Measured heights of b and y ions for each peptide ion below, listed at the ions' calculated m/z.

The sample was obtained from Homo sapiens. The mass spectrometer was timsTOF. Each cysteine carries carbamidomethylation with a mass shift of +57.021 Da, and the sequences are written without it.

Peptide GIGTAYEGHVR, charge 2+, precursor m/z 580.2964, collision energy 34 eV
411.246 299 y3
468.268 577 y4
563.282 775 b6
597.310 379 y5
760.374 721 y6
831.411 305 y7
932.458 315 y8
985.474 224 b10
989.480 999 y9
1102.564 240 y10

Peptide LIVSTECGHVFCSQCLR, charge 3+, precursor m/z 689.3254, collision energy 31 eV
227.175 500 b2
448.234 401 y3
663.324 220 y5
823.355 386 y6
827.350 590 y13^2
870.866 734 y14^2
920.400 999 y15^2
970.423 356 y7
976.942 371 y16^2
1069.492 522 y8

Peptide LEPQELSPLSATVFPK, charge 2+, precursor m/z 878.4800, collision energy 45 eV
391.234 512 y3
468.245 554 b4
591.350 512 y5
597.288 92 b5
662.387 999 y6
749.419 940 y7
959.556 596 y9
1046.588 688 y10

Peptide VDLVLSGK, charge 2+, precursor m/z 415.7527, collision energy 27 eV
291.166 492 y3
328.187 999 b3
404.250 292 y4
503.319 415 y5
616.403 645 y6
731.430 430 y7

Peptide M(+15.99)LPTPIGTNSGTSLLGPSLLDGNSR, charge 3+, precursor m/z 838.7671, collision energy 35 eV
433.215 999 y4
844.434 970 y17^2
1128.601 514 y11

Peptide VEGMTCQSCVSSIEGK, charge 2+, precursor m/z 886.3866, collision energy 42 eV
533.293 999 y5
620.325 469 y6
879.424 522 y8
1053.380 220 b9
1152.448 825 b10
1254.545 166 y11

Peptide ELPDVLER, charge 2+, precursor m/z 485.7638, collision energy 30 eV
417.246 516 y3
516.314 132 y4
554.282 160 b5
631.341 615 y5
728.394 999 y6

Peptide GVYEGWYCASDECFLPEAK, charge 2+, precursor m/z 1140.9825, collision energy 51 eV
320.160 294 b3
347.193 116 y3
444.245 999 y4
449.203 362 b4
506.225 509 b5
557.329 877 y5
692.304 411 b6
704.398 539 y6
855.367 190 b7
864.428 276 y7
993.471 386 y8
1108.498 300 y9
1195.530 159 y10
1266.567 67 y11
1426.598 417 y12
1589.661 429 y13

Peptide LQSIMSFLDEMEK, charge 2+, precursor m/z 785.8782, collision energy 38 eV
442.266 999 b4
536.238 290 y4
573.307 579 b5
651.265 205 y5
660.339 177 b6
764.349 495 y6
911.418 570 y7
998.450 532 y8
1129.490 336 y9
1242.574 579 y10